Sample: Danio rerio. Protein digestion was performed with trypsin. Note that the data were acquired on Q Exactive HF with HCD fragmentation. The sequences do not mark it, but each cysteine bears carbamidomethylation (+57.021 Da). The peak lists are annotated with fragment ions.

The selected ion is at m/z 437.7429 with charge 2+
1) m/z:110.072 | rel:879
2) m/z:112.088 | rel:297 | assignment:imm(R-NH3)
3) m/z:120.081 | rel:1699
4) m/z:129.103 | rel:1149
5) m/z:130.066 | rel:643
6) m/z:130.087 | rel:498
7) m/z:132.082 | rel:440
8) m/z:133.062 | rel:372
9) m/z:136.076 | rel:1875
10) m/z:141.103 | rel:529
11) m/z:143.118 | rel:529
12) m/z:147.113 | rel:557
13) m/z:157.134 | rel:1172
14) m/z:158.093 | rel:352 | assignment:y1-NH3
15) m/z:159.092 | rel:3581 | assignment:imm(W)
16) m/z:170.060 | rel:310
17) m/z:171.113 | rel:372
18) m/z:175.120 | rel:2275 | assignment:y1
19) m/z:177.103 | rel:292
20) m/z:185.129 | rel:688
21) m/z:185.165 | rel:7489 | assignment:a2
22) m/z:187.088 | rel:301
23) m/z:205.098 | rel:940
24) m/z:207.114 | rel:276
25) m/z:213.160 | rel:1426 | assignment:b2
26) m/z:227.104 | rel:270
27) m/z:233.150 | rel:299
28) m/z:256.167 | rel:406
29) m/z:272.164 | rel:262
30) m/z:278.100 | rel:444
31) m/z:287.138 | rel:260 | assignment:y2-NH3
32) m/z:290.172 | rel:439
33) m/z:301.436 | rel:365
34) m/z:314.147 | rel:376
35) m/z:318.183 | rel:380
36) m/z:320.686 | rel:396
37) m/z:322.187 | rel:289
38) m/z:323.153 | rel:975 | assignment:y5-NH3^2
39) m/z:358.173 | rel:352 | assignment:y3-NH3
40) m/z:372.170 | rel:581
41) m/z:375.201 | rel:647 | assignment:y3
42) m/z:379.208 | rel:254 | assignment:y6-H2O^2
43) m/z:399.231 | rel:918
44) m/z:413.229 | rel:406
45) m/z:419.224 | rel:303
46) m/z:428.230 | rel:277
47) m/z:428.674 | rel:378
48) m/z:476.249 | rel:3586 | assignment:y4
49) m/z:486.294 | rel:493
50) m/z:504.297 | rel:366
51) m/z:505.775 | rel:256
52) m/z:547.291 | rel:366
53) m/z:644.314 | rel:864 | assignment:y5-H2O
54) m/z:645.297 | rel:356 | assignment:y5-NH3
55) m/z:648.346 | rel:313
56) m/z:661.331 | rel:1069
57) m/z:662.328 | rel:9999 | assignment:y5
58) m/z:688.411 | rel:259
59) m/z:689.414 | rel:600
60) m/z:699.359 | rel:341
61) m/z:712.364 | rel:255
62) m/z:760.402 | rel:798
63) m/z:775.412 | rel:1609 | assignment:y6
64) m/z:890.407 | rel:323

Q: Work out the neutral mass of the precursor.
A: 873.471 Da, from (m/z − 1.00728) × 2.

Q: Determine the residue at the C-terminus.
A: Arginine, symbol R.

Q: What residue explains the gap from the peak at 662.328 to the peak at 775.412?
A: With a residue mass of 113.084, leucine or isoleucine (L/I) matches the gap of 113.084.

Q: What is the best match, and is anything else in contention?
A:
#1 VLWTAER: 0.99

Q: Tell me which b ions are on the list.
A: b2.